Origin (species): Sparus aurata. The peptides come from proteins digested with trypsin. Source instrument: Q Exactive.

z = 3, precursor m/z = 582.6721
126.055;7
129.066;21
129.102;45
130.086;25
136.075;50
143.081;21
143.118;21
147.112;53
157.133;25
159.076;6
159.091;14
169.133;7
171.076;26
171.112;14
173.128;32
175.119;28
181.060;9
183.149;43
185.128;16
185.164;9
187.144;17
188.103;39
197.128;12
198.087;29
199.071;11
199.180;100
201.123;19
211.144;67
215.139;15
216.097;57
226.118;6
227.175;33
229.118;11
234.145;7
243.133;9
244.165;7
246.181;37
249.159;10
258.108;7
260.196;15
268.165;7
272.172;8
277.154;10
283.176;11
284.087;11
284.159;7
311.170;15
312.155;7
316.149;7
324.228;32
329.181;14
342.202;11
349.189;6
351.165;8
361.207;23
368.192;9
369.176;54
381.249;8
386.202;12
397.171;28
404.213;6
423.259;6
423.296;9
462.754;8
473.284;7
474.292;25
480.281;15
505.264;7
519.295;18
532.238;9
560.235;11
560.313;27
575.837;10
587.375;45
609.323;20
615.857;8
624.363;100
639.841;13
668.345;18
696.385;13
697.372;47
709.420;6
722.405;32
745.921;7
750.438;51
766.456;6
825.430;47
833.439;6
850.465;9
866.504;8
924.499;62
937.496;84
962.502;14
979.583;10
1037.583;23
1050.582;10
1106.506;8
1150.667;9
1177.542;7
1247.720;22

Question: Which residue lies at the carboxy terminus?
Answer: Residue: arginine (R).

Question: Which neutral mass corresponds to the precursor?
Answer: Neutral mass: 1744.994 Da; formula: (m/z − 1.00728) × 3.

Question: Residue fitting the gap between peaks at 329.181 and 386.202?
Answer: Observed difference: 57.021. Matching residue: glycine (G). Residue mass: 57.021.

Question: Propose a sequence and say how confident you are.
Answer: NTLGIPLIVQHSANLR - confident

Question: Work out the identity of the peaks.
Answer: y1 175.12; y4 473.28; y5 560.31; y6 697.37; y6(2+) 349.19; y7 825.43; y8 924.50; y8(2+) 462.75; y9 1037.58; y9(2+) 519.30; y10 1150.67; y10(2+) 575.84; y11 1247.72; y11(2+) 624.36; b2 216.10; b3 329.18; b4 386.20; b7 709.42; y7-H2O(2+) 404.21; b2-H2O 198.09; b2-NH3 199.07; b3-H2O 311.17; b3-NH3 312.16; b4-H2O 368.19; b4-NH3 369.18; a2 188.10; internal GIP 268.17; internal IPL 324.23; internal LGIP 381.25; internal PLIV 423.30
Further peaks fit a co-eluting peptide: LLSQIEGYLK (2+, m/z 582.34): y1 147.11; b2 227.18; y2 260.20; y3 423.26; y4 480.28; y5 609.32; y6 722.41; y7 850.47; y8 937.50; y9 1050.58